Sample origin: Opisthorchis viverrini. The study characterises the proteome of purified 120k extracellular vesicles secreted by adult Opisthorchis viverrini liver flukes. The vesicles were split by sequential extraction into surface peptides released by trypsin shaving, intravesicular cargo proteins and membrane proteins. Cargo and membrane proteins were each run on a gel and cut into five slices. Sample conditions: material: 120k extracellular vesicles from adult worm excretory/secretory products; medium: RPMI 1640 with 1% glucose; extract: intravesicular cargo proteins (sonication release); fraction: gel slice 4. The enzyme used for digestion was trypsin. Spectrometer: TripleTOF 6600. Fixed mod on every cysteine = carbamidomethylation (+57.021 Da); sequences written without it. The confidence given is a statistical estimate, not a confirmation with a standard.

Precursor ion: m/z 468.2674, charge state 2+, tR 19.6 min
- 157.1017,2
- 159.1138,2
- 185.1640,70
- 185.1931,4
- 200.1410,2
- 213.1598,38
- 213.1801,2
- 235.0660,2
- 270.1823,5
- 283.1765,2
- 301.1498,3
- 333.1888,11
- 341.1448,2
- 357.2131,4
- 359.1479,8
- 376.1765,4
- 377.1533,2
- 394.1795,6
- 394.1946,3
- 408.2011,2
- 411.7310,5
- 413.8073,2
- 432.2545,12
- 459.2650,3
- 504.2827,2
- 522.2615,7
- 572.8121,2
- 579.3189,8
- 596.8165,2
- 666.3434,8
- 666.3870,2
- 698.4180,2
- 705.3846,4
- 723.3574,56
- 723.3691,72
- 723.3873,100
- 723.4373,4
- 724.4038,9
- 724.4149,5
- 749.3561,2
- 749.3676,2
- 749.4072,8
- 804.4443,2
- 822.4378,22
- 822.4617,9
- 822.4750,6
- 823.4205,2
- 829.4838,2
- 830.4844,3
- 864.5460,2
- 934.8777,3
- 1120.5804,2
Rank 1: IVGSFVGTR
Reliability: almost certain, 99%
Next best: -
Modified residues: none
Error: -3.6 ppm
Matched intensity: 54%
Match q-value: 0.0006
Precursor neutral mass: 934.520 Da
Fragment ions: 185.1640 (a2) | 213.1598 (b2) | 270.1823 (b3) | 333.1888 (y3) | 357.2131 (b4) | 411.7310 (y8(2+)) | 432.2545 (y4) | 459.2650 (precursor-H2O(2+)) | 504.2827 (b5) | 579.3189 (y5) | 666.3434 (y6) | 705.3846 (y7-H2O) | 723.3873 (y7) | 804.4443 (y8-H2O) | 822.4378 (y8)